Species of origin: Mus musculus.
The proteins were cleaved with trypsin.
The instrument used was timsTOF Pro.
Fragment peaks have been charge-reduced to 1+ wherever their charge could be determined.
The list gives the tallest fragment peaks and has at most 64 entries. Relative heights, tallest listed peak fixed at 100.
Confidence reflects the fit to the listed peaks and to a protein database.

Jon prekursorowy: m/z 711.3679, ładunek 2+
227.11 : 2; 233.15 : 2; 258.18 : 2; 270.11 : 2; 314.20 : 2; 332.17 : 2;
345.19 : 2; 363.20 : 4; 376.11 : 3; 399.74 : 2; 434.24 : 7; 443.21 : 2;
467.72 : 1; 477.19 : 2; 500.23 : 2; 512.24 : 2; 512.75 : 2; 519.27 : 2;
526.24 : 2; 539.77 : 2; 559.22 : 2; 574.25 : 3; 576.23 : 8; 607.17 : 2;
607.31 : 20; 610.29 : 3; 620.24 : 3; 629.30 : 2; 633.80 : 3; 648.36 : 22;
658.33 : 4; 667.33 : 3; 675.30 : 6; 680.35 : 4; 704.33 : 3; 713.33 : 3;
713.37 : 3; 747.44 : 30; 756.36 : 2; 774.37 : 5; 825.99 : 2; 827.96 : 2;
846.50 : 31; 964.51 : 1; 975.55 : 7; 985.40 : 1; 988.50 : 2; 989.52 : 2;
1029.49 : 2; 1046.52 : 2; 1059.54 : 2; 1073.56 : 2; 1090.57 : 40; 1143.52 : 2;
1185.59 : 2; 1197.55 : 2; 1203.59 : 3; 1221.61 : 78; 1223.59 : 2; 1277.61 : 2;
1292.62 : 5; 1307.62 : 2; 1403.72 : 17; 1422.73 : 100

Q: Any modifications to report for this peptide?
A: Yes. To be listed: hydroxyisobutyrylation on K8.

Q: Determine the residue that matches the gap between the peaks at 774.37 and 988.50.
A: The step is 214.13; lysine (K) with hydroxyisobutyrylation has residue mass 214.13 and matches it.

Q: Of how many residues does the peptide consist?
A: Its length is 12 residues.

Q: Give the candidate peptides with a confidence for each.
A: SLMDEVVK[hydroxyisobutyryl]ATSR, 0.90

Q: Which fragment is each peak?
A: b3 (332.17) | y3-18 (345.19) | y3 (363.20) | internal MDE (376.11) | y4 (434.24) | internal DEVV (443.21) | b5 (576.23) | y5 (648.36) | b6 (675.30) | y6 (747.44) | b7-18 (756.36) | b7 (774.37) | y7 (846.50) | y8 (975.55) | b8 (988.50) | b9 (1059.54) | y9-17 (1073.56) | y9 (1090.57) | y10-18 (1203.59) | y10 (1221.61)

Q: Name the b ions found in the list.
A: b3, b5, b6, b7, b8 and b9.